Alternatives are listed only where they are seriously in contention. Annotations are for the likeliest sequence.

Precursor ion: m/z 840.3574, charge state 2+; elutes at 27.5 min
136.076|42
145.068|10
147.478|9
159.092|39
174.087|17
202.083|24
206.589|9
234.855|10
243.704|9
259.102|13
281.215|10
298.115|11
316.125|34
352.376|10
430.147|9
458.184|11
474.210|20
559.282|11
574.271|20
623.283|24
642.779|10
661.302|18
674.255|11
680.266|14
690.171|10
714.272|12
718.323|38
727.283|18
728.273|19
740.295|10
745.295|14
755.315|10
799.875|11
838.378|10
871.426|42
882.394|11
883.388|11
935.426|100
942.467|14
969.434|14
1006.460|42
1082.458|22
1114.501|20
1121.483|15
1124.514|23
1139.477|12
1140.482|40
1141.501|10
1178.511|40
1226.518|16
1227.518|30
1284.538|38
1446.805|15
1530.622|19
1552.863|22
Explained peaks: 623.283 [y5], 838.378 [y7], 935.426 [y8], 1006.460 [y9], 1121.483 [y10], 1178.511 [y11], 202.083 [b2], 259.102 [b3], 316.125 [b4], 674.255 [b7], 745.295 [b8], 559.282 [y5-CH4SO], 871.426 [y8-CH4SO], 942.467 [y9-CH4SO], 298.115 [b4-H2O], 727.283 [b8-H2O], 728.273 [b8-NH3], 174.087 [a2], 159.092 [immonium W]
Possible sequences:
#1 NSGGWGDAPSQSNQM[Oxidation]K (0.99)
Explained intensity: 45%; Cleavages seen: 9 of 15; From protein: Trinucleotide repeat-containing gene 6B protein (TNRC6B, Q9UPQ9); Protein positions: 662-677

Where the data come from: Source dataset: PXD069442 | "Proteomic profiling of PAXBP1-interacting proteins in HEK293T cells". Origin (species): Homo sapiens. Recorded for this sample: strain: HEK293T; material: cells; extract: in-gel tryptic digest of gel slices. Digestion: trypsin. Instrument and fragmentation method: Orbitrap Fusion, HCD.